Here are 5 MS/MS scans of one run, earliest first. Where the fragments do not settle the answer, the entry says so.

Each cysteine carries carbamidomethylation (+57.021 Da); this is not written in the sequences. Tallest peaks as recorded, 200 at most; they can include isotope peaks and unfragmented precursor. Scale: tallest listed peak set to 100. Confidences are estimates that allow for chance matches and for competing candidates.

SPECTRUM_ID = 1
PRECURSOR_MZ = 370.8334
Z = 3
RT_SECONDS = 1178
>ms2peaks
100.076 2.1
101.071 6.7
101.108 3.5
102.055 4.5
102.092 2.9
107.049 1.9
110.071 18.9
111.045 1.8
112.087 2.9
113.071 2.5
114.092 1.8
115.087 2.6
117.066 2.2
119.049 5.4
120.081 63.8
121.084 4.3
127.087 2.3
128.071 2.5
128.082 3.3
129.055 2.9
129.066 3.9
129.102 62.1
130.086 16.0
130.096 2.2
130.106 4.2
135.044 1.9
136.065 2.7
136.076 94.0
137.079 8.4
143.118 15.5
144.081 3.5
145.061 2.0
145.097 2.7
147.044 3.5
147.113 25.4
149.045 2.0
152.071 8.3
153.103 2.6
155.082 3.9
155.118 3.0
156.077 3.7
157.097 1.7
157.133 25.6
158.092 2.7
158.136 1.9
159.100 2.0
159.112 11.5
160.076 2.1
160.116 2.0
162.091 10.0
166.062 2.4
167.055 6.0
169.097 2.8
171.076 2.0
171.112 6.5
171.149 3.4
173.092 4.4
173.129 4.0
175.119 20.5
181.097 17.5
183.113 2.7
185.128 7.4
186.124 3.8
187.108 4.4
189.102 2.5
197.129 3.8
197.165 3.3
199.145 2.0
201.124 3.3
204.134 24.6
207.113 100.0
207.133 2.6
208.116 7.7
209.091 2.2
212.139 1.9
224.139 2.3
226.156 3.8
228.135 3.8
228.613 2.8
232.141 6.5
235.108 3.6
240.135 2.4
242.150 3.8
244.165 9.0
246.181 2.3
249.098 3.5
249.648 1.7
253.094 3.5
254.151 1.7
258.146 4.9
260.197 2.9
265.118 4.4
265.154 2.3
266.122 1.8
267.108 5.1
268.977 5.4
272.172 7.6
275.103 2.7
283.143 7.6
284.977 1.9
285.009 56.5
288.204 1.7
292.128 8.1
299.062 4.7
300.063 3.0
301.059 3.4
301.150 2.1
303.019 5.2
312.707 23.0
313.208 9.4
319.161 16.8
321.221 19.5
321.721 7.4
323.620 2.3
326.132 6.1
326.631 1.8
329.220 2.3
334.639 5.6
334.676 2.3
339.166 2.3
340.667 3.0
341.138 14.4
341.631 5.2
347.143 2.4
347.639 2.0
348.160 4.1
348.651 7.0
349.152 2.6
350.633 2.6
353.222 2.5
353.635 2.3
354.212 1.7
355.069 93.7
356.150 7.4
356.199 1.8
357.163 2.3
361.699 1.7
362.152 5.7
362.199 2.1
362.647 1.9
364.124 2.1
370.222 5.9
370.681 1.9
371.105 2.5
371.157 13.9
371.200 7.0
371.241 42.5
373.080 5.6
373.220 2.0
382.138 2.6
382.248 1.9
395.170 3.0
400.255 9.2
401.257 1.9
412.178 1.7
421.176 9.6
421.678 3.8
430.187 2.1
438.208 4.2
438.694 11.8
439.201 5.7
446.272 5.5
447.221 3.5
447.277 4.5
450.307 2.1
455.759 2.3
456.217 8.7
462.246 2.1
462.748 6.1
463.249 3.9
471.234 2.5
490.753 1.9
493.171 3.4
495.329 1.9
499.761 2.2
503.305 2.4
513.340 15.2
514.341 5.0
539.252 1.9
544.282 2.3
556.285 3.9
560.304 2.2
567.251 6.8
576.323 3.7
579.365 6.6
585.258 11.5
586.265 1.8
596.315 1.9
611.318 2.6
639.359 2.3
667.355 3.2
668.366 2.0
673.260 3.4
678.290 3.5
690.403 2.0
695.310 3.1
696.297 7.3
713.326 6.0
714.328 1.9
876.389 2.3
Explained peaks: y1 = 147.113, y2 = 204.134, y3 = 319.161, y4 = 456.217, y4 2+ = 228.613, y5 = 585.258, y6 = 713.326, y6 2+ = 357.163, y7 = 876.389, y7 2+ = 438.694, b2 = 235.108, y1-H2O = 129.102, y1-NH3 = 130.086, y2-H2O = 186.124, y2-NH3 = 187.108, y3-H2O = 301.150, y4-H2O = 438.208, y5-H2O = 567.251, y6-H2O = 695.310, y6-NH3 = 696.297, y6-H2O 2+ = 348.160, y6-NH3 2+ = 348.651, y7-NH3 2+ = 430.187, a2 = 207.113, int EHN[Deamidated]-H2O = 364.124, int EHN[Deamidated] = 382.138, int QEH = 395.170, immonium Q = 101.071, immonium K = 101.108, immonium E = 102.055, immonium H = 110.071, immonium F = 120.081, immonium Y = 136.076, immonium F 13C = 121.084, y1-H2O 13C = 130.106, immonium Y 13C = 137.079, a2 13C = 208.116, y6-NH3 2+ 13C = 349.152, y5 13C = 586.265, y6 13C = 714.328
ID: SFYQEHN[Deamidated]GK - confident, 99%

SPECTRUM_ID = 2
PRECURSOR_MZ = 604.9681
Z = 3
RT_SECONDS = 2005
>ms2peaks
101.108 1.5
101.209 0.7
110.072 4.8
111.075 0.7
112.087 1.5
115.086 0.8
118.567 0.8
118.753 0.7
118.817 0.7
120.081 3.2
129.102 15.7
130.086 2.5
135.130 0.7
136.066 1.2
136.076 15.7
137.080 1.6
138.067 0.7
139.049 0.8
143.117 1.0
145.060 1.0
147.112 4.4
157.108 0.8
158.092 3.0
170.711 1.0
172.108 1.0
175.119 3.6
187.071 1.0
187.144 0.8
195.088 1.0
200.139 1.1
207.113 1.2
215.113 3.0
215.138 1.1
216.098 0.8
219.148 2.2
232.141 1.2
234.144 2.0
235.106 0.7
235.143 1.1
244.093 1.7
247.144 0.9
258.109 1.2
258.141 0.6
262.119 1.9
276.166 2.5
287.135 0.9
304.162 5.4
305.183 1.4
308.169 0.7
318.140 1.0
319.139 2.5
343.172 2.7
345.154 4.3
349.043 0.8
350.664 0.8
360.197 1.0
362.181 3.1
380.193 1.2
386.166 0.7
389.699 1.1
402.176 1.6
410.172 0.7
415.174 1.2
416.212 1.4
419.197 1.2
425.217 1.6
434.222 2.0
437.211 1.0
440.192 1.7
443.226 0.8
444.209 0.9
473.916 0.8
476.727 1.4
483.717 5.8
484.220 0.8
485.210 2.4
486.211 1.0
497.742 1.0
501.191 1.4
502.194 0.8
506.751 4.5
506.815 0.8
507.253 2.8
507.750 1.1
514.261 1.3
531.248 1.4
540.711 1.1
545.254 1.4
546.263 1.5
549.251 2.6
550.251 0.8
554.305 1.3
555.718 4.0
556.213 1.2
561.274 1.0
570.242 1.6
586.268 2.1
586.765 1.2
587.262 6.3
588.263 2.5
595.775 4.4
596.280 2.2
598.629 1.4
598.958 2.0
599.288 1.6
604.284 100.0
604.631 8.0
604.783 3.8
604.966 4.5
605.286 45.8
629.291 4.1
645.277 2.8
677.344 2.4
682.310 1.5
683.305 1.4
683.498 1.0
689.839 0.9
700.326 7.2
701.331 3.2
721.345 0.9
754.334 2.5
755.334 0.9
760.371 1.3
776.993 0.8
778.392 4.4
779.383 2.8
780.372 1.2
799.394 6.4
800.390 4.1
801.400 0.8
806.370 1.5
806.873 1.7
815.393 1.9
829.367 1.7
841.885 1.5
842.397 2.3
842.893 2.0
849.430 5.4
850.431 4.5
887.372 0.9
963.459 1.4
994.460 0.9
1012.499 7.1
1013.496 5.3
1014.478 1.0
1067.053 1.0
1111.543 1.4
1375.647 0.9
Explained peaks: y1 = 147.112, y2 = 234.144, y3 = 305.183, y4 = 434.222, y5 = 549.251, y6 = 677.344, y7 = 778.392, y7 2+ = 389.699, y8 = 849.430, y8 2+ = 425.217, y9 = 1012.499, y9 2+ = 506.751, y16 2+ = 806.370, y17 2+ = 841.885, b2 = 200.139, b5 = 443.226, b6 = 514.261, b7 = 629.291, b8 = 700.326, b8 2+ = 350.664, b9 = 799.394, y1-H2O = 129.102, y1-NH3 = 130.086, y4-H2O = 416.212, y7-H2O = 760.371, y9-H2O 2+ = 497.742, b3-H2O 2+ = 120.081, b8-H2O = 682.310, b8-NH3 = 683.305, b16-H2O 2+ = 780.372, a1 = 101.108, p-NH3 3+ = 598.629, int DA = 187.071, int YA-CO = 207.113, int YA = 235.106, int AGD = 244.093, int DAA = 258.109, int KDEA = 444.209, immonium Y = 136.076, immonium Y 13C = 137.080, y9 2+ 13C = 507.253, y9 2+ 13C2 = 507.750, y5 13C = 550.251, p-NH3 3+ 13C = 598.958, p-NH3 3+ 13C2 = 599.288, b8 13C = 701.331, y16 2+ 13C = 806.873, y8 13C = 850.431, y9 13C = 1013.496
ID: KAGDAADAVYATKDEASK at M+2 - confident, 99%

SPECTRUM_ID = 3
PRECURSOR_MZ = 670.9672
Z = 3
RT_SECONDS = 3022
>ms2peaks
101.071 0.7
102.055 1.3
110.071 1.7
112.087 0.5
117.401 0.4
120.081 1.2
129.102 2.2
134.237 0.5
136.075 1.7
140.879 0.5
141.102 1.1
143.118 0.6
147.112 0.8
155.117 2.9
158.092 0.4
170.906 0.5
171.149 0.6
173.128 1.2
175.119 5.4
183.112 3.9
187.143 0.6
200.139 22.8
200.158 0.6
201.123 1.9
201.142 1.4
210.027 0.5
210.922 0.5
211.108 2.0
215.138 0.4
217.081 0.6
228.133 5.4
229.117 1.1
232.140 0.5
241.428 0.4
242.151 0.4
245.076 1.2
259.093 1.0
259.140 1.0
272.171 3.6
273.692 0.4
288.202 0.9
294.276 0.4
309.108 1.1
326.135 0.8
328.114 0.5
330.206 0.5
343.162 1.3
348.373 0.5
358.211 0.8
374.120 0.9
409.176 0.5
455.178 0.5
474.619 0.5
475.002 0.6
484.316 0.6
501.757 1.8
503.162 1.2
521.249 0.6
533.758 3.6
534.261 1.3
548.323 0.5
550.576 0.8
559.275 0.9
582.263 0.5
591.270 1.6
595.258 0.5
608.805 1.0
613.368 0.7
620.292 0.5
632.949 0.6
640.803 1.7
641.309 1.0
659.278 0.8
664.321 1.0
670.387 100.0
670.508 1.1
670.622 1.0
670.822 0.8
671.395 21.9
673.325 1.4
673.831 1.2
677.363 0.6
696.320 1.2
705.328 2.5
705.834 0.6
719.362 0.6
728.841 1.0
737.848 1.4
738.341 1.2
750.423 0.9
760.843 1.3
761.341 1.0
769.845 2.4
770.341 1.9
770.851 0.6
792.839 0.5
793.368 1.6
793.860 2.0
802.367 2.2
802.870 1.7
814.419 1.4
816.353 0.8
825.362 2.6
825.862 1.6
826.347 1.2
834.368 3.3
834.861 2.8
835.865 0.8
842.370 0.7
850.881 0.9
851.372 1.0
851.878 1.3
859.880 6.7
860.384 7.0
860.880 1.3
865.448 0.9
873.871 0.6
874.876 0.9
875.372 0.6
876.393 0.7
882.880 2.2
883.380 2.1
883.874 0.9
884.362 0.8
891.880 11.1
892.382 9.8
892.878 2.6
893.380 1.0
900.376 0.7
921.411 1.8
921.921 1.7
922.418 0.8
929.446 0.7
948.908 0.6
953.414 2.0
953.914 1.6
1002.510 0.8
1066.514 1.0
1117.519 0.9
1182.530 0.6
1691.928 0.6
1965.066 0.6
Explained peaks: y1 = 175.119, y2 = 288.202, y4 = 548.323, y5 = 677.363, y6 = 814.419, y7 = 929.446, y8 = 1066.514, y8 2+ = 533.758, y9 2+ = 591.270, y10 2+ = 640.803, y11 2+ = 705.328, y12 2+ = 769.845, y13 2+ = 834.368, y14 2+ = 891.880, b2 = 228.133, b3 = 343.162, y1-NH3 = 158.092, y5-CH4SO = 613.368, y6-CH4SO = 750.423, y7-CH4SO = 865.448, y8-CH4SO = 1002.510, y8-CH4SO 2+ = 501.757, y9-CH4SO 2+ = 559.275, y9-H2O 2+ = 582.263, y10-CH4SO 2+ = 608.805, y11-CH4SO 2+ = 673.325, y11-H2O 2+ = 696.320, y12-CH4SO 2+ = 737.848, y12-H2O 2+ = 760.843, y13-CH4SO 2+ = 802.367, y13-H2O 2+ = 825.362, y14-CH4SO 2+ = 859.880, y14-H2O 2+ = 882.880, b2-NH3 = 211.108, b3-NH3 = 326.135, b4-NH3 = 455.178, a2 = 200.139, int LD-CO = 201.123, int DE-CO = 217.081, int LD = 229.117, int DE = 245.076, int EE = 259.093, int DEE = 374.120, int DEEE = 503.162, immonium E = 102.055, immonium H = 110.071, immonium R-NH3 = 112.087, a2 13C = 201.142, y8 2+ 13C = 534.261, y10 2+ 13C = 641.309, y11-CH4SO 2+ 13C = 673.831, y11 2+ 13C = 705.834, y12-H2O 2+ 13C = 761.341, y12 2+ 13C = 770.341, y13-CH4SO 2+ 13C = 802.870, y13-H2O 2+ 13C = 825.862, y14-CH4SO 2+ 13C = 860.384, y14-CH4SO 2+ 13C2 = 860.880, y14-H2O 2+ 13C = 883.380, y14-H2O 2+ 13C2 = 883.874, y14 2+ 13C = 892.382, y14 2+ 13C2 = 892.878, y14 2+ 13C3 = 893.380
ID: NLDEEEVDHDHEM[Oxidation]ILR at M+1 - confident, 99%

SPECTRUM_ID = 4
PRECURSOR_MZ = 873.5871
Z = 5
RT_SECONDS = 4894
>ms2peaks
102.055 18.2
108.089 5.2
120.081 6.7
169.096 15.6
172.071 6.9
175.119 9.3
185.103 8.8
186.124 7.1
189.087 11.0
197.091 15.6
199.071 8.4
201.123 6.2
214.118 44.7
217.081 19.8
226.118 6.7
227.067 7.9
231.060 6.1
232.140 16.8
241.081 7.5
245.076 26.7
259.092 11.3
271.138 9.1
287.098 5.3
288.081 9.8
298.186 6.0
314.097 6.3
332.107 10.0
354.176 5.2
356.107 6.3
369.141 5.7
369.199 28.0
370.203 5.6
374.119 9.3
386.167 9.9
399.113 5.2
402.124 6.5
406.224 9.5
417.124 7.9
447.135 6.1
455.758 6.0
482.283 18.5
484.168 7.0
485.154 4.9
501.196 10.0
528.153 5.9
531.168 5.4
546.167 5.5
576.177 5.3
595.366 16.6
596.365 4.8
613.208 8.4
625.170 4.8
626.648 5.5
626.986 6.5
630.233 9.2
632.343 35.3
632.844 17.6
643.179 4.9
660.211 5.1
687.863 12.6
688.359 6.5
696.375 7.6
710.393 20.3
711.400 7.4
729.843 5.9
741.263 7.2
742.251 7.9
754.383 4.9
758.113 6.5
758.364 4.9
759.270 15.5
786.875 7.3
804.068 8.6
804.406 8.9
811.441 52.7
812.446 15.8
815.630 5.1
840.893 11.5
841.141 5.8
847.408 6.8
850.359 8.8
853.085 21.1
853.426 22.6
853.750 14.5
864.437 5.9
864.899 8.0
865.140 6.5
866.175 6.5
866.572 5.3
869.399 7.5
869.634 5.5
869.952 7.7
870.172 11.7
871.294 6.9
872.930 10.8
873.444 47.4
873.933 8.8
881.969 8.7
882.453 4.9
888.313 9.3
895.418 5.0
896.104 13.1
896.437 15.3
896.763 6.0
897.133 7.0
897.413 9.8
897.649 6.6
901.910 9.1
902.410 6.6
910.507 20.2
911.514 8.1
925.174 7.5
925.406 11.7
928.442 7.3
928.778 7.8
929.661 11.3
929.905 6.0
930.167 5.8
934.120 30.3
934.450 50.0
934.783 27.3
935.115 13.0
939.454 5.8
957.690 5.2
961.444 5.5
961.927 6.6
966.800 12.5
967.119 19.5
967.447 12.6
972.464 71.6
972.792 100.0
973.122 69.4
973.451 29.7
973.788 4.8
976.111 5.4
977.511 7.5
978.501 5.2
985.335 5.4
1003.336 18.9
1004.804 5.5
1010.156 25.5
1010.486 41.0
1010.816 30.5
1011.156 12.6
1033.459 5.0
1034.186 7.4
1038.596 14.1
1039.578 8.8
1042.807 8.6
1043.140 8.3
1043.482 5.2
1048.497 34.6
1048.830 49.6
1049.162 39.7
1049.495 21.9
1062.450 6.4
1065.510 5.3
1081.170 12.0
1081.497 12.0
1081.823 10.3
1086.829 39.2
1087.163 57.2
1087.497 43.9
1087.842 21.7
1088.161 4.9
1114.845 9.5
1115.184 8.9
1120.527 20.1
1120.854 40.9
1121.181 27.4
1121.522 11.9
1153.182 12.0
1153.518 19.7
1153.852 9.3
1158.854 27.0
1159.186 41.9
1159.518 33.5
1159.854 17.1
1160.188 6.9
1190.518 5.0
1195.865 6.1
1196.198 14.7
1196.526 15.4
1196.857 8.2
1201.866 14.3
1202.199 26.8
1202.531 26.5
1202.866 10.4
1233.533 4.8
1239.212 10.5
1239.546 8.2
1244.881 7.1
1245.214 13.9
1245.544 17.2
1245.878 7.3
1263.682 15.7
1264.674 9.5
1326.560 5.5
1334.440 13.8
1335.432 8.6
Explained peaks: y1 = 175.119, y2 = 232.140, y3 = 369.199, y3 2+ = 185.103, y4 = 482.283, y5 = 595.366, y5 2+ = 298.186, y6 = 710.393, y7 = 811.441, y7 2+ = 406.224, y8 = 910.507, y8 2+ = 455.758, y11 = 1263.682, y11 2+ = 632.343, y12 2+ = 696.375, y15 2+ = 881.969, y16 3+ = 626.648, y20 3+ = 804.068, y21 3+ = 853.085, y22 3+ = 896.104, y23 3+ = 934.120, y24 3+ = 972.464, y25 3+ = 1010.156, y26 3+ = 1048.497, y27 3+ = 1086.829, y28 3+ = 1120.527, y29 3+ = 1158.854, y30 3+ = 1201.866, y31 3+ = 1244.881, b2 = 214.118, b3 = 271.138, b4 = 386.167, b5 = 501.196, b6 = 630.233, b7 = 759.270, b8 = 888.313, b9 = 1003.336, b12 = 1334.440, y12-NH3 2+ = 687.863, b2-NH3 = 197.091, b4-NH3 = 369.141, b5-NH3 = 484.168, b6-NH3 = 613.208, b7-H2O = 741.263, b7-NH3 = 742.251, b8-NH3 = 871.294, b9-H2O = 985.335, a2 = 186.124, int NG = 172.071, int DT-CO = 189.087, int DT-H2O = 199.071, int VT = 201.123, int DT = 217.081, int QP = 226.118, int DE-H2O = 227.067, int DD = 231.060, int EE-H2O = 241.081, int DE = 245.076, int EE = 259.092, int NGD = 287.098, int GDD = 288.081, int DTD-H2O = 314.097, int DTD = 332.107, int QPQ = 354.176, int DEE-H2O = 356.107, int DEE = 374.119, int NGDD = 402.124, int GDDE = 417.124, int DTDD = 447.135, immonium E = 102.055, immonium F = 120.081, y3 13C = 370.203, y5 13C = 596.365, y16 3+ 13C = 626.986, y11 2+ 13C = 632.844, y12-NH3 2+ 13C = 688.359, y6 13C = 711.400, y20 3+ 13C = 804.406, y7 13C = 812.446, y21 3+ 13C = 853.426, y22 3+ 13C = 896.437, y22 3+ 13C2 = 896.763, y8 13C = 911.514, y23 3+ 13C = 934.450, y23 3+ 13C2 = 934.783, y23 3+ 13C3 = 935.115, y24 3+ 13C = 972.792, y24 3+ 13C2 = 973.122, y24 3+ 13C3 = 973.451, y25 3+ 13C = 1010.486, y25 3+ 13C2 = 1010.816, y25 3+ 13C3 = 1011.156, y26 3+ 13C = 1048.830, y26 3+ 13C2 = 1049.162, y26 3+ 13C3 = 1049.495, y27 3+ 13C = 1087.163, y27 3+ 13C2 = 1087.497, y28 3+ 13C = 1120.854, y28 3+ 13C2 = 1121.181, y28 3+ 13C3 = 1121.522, y29 3+ 13C = 1159.186, y29 3+ 13C2 = 1159.518, y29 3+ 13C3 = 1159.854, y30 3+ 13C = 1202.199, y30 3+ 13C2 = 1202.531, y30 3+ 13C3 = 1202.866, y31 3+ 13C = 1245.214, y31 3+ 13C2 = 1245.544, y31 3+ 13C3 = 1245.878, y11 13C = 1264.674, b12 13C = 1335.432
ID: VNGDDEEEDTDDLDNEFNFRDDKQDQPQQVTDLLHGR at M+2 - probable, 95%

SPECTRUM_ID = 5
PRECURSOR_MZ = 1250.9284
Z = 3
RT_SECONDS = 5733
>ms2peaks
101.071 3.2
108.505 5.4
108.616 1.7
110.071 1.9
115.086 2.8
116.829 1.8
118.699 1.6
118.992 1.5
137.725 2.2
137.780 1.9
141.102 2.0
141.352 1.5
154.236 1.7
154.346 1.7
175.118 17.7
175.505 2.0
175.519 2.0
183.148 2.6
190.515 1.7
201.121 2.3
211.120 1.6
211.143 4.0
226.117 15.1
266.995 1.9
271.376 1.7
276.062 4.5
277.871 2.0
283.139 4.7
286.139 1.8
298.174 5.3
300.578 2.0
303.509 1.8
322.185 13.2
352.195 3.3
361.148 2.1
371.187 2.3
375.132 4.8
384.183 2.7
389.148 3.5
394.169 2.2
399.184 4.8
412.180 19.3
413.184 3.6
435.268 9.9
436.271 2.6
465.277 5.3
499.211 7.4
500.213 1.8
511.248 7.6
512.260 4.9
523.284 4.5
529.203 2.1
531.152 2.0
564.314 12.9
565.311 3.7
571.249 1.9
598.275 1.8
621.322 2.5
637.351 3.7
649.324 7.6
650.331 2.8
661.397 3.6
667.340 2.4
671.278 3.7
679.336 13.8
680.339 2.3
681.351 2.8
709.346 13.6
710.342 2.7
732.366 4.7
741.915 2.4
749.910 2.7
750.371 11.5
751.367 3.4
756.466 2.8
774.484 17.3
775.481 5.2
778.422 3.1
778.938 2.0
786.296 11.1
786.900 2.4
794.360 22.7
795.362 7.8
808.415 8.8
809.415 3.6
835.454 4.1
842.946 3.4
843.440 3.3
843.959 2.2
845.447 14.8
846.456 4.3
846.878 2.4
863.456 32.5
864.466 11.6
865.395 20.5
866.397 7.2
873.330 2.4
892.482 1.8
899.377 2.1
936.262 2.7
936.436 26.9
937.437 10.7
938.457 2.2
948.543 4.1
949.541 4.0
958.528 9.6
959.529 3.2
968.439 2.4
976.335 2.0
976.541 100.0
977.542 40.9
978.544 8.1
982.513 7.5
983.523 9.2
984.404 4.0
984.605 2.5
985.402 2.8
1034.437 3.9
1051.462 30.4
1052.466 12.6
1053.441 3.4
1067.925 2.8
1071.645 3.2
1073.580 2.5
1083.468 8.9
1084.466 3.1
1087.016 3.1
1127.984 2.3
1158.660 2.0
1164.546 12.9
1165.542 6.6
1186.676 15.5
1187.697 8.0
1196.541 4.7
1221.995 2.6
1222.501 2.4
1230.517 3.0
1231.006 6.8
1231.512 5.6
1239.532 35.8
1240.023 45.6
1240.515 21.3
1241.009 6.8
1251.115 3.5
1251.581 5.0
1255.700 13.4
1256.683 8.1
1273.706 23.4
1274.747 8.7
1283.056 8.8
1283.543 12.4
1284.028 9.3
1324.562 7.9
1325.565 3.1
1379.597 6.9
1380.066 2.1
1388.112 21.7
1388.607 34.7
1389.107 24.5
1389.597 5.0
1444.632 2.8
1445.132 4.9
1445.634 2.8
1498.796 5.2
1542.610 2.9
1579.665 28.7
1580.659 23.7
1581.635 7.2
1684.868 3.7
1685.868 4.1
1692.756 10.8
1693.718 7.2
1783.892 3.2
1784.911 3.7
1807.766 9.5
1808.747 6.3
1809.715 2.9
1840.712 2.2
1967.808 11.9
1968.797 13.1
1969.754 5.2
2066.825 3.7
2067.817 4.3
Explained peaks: y1 = 175.118, y2 = 322.185, y3 = 435.268, y4 = 564.314, y5 = 679.336, y6 = 794.360, y7 = 865.395, y8 = 936.436, y9 = 1051.462, y10 = 1164.546, y11 = 1324.562, y14 = 1579.665, y15 = 1692.756, y15 2+ = 846.878, y16 = 1807.766, y17 = 1967.808, y17 2+ = 984.404, y22 2+ = 1239.532, y23 2+ = 1283.056, y25 2+ = 1388.112, y26 2+ = 1444.632, b4 = 399.184, b5 = 512.260, b6 = 649.324, b7 = 750.371, b8 = 863.456, b9 = 976.541, b10 = 1073.580, b11 = 1186.676, b12 = 1273.706, b12 2+ = 637.351, b14 = 1498.796, b14 2+ = 749.910, b15 2+ = 778.422, b16 = 1684.868, b16 2+ = 842.946, b17 2+ = 892.482, y9-NH3 = 1034.437, y22-H2O 2+ = 1230.517, y22-NH3 2+ = 1231.006, y25-NH3 2+ = 1379.597, b7-H2O = 732.366, b8-H2O = 845.447, b9-H2O = 958.528, b12-H2O = 1255.700, a9 = 948.543, int LP-CO = 183.148, int LS = 201.121, int LP = 211.143, int PQ = 226.117, int CD = 276.062, int PQG = 283.139, int GEV = 286.139, int PLS = 298.174, int IHT = 352.195, int VCD = 375.132, int EVC = 389.148, int PQGE = 412.180, int IHTL = 465.277, int PQGEV = 511.248, int PLSPQ = 523.284, int PVIHTL = 661.397, int PQGEVC = 671.278, immonium Q = 101.071, immonium H = 110.071, int PQGE 13C = 413.184, y3 13C = 436.271, b6 13C = 650.331, y5 13C = 680.339, b7 13C = 751.367, y6 13C = 795.362, b16 2+ 13C = 843.440, b8-H2O 13C = 846.456, b8 13C = 864.466, y7 13C = 866.397, y8 13C = 937.437, a9 13C = 949.541, b9-H2O 13C = 959.529, b9 13C = 977.542, b9 13C2 = 978.544, y9 13C = 1052.466, y10 13C = 1165.542, y22-NH3 2+ 13C = 1231.512, y22 2+ 13C = 1240.023, y22 2+ 13C2 = 1240.515, y22 2+ 13C3 = 1241.009, y11 13C = 1325.565, y25 2+ 13C = 1388.607, y25 2+ 13C2 = 1389.107, y25 2+ 13C3 = 1389.597, y26 2+ 13C = 1445.132, y26 2+ 13C2 = 1445.634, y14 13C = 1580.659, b16 13C = 1685.868, y17 13C = 1968.797
ID: SDPVIHTLLPLSPQGEVCDIN[Ammonia-loss]GTCLDAADDELFR - likely, 70%

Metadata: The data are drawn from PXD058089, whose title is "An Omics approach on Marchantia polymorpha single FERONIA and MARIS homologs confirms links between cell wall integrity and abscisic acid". Taxonomy: Marchantia polymorpha. Recorded for this sample: run type: fraction series; material: thallus with rhizoids; pooled conditions: Tak-1, Tak-2, Mpfer-1, Mpmri-1; extract: strong cation exchange fractionation; fraction: SCX fraction 7. The protease used was trypsin. Instrument: Q Exactive Plus (fragmentation by HCD).